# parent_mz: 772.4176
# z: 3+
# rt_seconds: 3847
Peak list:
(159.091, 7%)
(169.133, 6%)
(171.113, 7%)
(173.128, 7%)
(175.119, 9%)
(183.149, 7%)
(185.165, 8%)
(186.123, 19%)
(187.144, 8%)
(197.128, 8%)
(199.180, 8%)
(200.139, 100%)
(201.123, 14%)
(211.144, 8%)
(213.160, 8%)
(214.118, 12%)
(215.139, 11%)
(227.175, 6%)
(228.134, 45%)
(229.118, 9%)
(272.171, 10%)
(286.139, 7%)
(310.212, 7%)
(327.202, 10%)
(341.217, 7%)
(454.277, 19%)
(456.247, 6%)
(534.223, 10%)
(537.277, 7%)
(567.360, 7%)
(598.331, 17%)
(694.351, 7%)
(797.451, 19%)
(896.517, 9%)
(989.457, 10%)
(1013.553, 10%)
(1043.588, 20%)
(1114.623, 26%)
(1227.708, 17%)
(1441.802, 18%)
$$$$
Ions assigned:
454.277 → y4
567.360 → y5 +I
797.451 → y7 +TE
896.517 → y8 +V
1043.588 → y9 +F
1114.623 → y10 +A
1227.708 → y11 +I
1441.802 → y13 +DV
228.134 → b2 +(cam)-AV
341.217 → b3 +L
456.247 → b4 +D
989.457 → b9
200.139 → a2
171.113 → int. GI
173.128 → int. VT-CO
185.165 → int. VL-CO
201.123 → int. VT
213.160 → int. VL
229.118 → int. LD
286.139 → int. GID
Candidates:
- (cam)-AVLDTM(ox)GIDVIAFVTEIHGIK [70%]

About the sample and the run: Experimental condition: organism: SEM1b microbial consortium (Ruminiclostridium thermocellum, Coprothermobacter proteolyticus, Methanothermobacter thermautotrophicus and others); material: cells from culture; medium: spruce cellulose medium; time: 23 h. Digestion: trypsin. Instrument used: Q Exactive. Fragmentation used: HCD.